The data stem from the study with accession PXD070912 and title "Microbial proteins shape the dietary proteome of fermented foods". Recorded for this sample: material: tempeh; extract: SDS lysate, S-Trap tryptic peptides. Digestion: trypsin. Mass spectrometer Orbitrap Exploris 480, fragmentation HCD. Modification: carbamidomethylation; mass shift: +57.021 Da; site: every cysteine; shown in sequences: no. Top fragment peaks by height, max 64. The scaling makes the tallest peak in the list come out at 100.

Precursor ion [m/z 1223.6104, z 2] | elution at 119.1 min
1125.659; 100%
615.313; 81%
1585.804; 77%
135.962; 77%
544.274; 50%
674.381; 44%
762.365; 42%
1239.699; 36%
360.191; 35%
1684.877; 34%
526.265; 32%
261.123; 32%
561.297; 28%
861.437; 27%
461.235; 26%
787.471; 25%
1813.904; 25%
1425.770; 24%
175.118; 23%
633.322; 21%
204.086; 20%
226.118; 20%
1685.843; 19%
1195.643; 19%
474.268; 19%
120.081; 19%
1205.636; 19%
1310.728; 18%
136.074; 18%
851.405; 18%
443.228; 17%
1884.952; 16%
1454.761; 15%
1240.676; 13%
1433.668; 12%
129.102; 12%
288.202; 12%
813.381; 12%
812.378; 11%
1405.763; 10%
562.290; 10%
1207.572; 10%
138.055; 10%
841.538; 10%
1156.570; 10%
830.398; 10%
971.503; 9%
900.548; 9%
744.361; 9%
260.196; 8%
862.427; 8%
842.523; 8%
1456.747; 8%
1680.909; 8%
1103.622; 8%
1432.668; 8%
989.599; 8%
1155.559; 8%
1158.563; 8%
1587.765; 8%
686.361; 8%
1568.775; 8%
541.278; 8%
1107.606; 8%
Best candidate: (+42.01)-AFVTTAEVCDANPQLILSGELR
Conf.: 0.90
Modifications: acetylation on the N-terminus; Calculated mass: 2445.2210 Da; Mass error: -6.0 ppm; Matched intensity: 65%; Observed mass: 2445.206 Da; Stretches of unproven order: A1-F2, P13-Q14, G19-E20
Peak annotations: 1125.659 y10, 615.313 b6-H2O, 1585.804 y14, 544.274 b5-H2O, 674.381 y6, 762.365 b7, 1239.699 y11, 360.191 b3, 1684.877 y15, 261.123 b2, 561.297 y5, 861.437 b8, 461.235 b4, 787.471 y7, 1813.904 y16, 1425.770 y13, 175.118 y1, 633.322 b6, 226.118 internal PQ, 474.268 y4, 120.081 immonium F, 1310.728 y12, 443.228 b4-H2O, 1884.952 y17, 288.202 y2, 562.290 b5, 900.548 y8, 744.361 b7-H2O, 1158.563 y21-NH3 2+, 1568.775 y14-NH3